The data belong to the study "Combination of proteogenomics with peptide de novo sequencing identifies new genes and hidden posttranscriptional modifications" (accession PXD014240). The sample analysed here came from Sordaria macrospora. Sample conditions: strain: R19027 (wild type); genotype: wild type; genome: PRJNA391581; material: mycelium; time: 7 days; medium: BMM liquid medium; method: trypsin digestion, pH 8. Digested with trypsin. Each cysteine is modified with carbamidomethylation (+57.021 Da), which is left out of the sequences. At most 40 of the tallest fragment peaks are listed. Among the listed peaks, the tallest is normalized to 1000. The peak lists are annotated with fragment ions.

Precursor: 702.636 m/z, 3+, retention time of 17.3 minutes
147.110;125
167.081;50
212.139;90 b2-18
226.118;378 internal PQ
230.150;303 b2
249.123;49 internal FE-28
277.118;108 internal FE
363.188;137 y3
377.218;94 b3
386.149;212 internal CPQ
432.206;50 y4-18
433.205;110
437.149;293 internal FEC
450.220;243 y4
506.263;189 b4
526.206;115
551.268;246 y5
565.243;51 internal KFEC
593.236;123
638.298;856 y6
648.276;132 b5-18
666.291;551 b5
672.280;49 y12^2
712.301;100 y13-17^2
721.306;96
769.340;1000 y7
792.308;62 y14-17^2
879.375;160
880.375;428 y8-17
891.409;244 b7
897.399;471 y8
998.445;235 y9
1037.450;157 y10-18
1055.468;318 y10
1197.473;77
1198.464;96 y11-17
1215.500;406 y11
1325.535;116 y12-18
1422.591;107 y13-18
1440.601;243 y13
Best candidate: TKFECPQCGTQMSTSSEK, probability 0.99
Modifications: only the fixed ones
Chemical formula: C84H136N24O33S3
Calculated mass: 2104.8864 Da
Cleavages seen: 14 of 17
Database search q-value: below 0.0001
Protein: Uncharacterized protein (SMACR_04356, A0A8S8ZYA8)
Species: Sordaria macrospora